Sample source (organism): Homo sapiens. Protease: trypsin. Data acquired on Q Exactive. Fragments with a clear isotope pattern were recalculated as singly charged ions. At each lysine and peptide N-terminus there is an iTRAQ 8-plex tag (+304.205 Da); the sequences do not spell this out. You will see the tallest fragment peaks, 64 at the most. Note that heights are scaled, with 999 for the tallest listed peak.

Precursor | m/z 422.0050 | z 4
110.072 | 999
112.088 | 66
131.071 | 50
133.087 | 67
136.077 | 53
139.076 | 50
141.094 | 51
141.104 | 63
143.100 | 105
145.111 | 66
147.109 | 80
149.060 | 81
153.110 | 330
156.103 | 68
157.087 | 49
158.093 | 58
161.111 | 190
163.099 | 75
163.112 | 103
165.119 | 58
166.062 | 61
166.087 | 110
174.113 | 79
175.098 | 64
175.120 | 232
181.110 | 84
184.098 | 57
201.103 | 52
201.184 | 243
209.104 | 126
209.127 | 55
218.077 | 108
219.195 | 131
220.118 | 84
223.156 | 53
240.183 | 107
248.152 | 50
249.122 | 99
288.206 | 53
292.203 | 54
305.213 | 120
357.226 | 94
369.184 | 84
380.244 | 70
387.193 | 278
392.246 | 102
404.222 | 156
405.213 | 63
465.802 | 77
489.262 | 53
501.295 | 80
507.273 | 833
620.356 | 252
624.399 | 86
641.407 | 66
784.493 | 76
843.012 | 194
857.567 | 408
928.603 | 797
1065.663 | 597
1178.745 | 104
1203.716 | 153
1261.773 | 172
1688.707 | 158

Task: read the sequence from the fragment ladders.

Precursor (4+) at m/z 422.0050: neutral mass 1683.991 Da.

The y ions, taken from the C-terminus, build up from water plus a proton (19.018):
y1 175.120: +156.102 = R
y2 288.206: +113.086 = L/I
y4 857.567: +569.361 = a mass that would fit H + K(+304.21)
y5 928.603: +71.036 = A
y6 1065.663: +137.060 = H
y7 1178.745: +113.082 = L/I
MH+ - last y ion: 506.25 = a mass that would fit D + S, after taking off the terminal +304.21

Reading from the N-terminal end, the b series starts at a proton (1.007):
b1 392.246: +391.239 = S with the terminal +304.21
b2 507.273: +115.027 = D
b3 620.356: +113.083 = L/I

The steps fix SDLHA<gap 569.361>LR, where a mass stands for residues that they leave open. Read L as L or I.

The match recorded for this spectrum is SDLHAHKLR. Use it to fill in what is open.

569.361 Da is HK[iTRAQ8plex], whose residues add up to 569.359.
Total: 1683.999 Da calculated, 1683.991 Da from the precursor.

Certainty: 99%
Peaks accounted for:
  110.072 immonium H
  112.088 immonium R-NH3
  158.093 y1-NH3
  175.120 y1
  181.110 int HA-CO
  209.104 int HA
  288.206 y2
  305.213 whole tag
  392.246 b1
  489.262 b2-H2O
  507.273 b2
  620.356 b3
  641.407 int AHK
  843.012 precursor++
  857.567 y4
  928.603 y5
  1065.663 y6
  1178.745 y7